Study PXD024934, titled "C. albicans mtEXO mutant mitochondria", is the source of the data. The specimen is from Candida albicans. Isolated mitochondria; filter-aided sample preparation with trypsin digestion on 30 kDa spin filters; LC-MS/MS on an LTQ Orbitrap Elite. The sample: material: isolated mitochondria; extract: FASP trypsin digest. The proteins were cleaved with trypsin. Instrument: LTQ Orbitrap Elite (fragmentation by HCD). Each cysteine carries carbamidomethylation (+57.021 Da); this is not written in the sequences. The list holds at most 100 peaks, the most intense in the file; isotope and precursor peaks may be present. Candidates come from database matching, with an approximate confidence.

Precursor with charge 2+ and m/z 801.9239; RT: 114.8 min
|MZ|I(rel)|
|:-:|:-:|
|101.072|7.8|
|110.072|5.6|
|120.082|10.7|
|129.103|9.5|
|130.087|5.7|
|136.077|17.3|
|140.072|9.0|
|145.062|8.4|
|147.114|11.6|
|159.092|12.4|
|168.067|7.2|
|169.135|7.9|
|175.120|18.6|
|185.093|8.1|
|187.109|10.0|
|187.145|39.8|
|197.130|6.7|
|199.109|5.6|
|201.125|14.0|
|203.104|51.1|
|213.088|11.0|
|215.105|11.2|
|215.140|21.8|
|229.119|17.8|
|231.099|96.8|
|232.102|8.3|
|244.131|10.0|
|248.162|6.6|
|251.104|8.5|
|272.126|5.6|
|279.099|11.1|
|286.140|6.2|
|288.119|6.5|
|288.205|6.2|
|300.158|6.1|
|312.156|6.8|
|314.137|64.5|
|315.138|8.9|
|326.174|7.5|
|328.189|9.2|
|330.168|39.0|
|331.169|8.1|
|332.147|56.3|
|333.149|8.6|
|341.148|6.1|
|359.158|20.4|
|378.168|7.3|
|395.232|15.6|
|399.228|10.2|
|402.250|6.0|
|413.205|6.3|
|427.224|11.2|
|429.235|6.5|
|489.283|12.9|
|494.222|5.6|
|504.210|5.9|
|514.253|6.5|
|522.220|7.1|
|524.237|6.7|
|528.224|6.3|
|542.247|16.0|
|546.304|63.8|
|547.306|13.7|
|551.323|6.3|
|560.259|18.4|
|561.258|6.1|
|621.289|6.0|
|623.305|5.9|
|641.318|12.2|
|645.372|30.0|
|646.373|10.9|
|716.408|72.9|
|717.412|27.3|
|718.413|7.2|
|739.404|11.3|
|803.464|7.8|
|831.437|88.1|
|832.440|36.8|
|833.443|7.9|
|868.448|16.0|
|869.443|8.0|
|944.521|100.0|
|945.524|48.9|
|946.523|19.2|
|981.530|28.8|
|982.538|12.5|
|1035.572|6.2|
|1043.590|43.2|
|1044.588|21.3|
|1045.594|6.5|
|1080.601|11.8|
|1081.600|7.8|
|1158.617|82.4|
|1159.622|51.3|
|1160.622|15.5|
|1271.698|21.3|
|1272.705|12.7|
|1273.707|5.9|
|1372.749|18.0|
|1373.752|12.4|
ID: TETIDVLDAVGSNIR, confident
Modifications: none
Calculated monoisotopic mass: 1601.8261 Da
Precursor error: +4.5 ppm
Share of listed intensity explained: 78%
Bonds covered: 13 of 14
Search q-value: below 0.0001
Species: Candida albicans
Peak assignments: 175.120 = y1, 187.109 = internal DV-CO, 187.145 = internal TI-CO, 197.130 = internal TI-H2O, 201.125 = internal ID-CO, 203.104 = a2, 213.088 = b2-H2O, 215.105 = internal DV, 215.140 = internal TI, 229.119 = internal ID, 231.099 = b2, 232.102 = b2 isotope, 286.140 = internal DAV, 288.205 = y2, 300.158 = internal LDA, 312.156 = internal TID-H2O, 314.137 = b3-H2O, 315.138 = b3-H2O isotope, 328.189 = internal IDV, 330.168 = internal TID, 331.169 = internal TID isotope, 332.147 = b3, 333.149 = b3 isotope, 399.228 = internal VLDA, 402.250 = y3, 427.224 = b4-H2O, 429.235 = internal TIDV, 489.283 = y4, 542.247 = b5-H2O, 546.304 = y5, 547.306 = y5 isotope, 560.259 = b5, 561.258 = b5 isotope, 641.318 = b6-H2O, 645.372 = y6, 646.373 = y6 isotope, 716.408 = y7, 717.412 = y7 isotope, 718.413 = y7 2nd isotope, 831.437 = y8, 832.440 = y8 isotope, 833.443 = y8 2nd isotope, 944.521 = y9, 945.524 = y9 isotope, 946.523 = y9 2nd isotope, 1043.590 = y10, 1044.588 = y10 isotope, 1045.594 = y10 2nd isotope, 1158.617 = y11, 1159.622 = y11 isotope, 1160.622 = y11 2nd isotope, 1271.698 = y12, 1272.705 = y12 isotope, 1273.707 = y12 2nd isotope, 1372.749 = y13, 1373.752 = y13 isotope
Another precursor seems to contribute: SGVDYVIESTGVFTK, 2+, precursor 801.41. Ions: 145.062 = b2, 147.114 = y1, 244.131 = b3, 248.162 = y2, 359.158 = b4, 395.232 = y3, 522.220 = b5, 551.323 = y5, 621.289 = b6, 739.404 = y7, 868.448 = y8, 981.530 = y9, 1080.601 = y10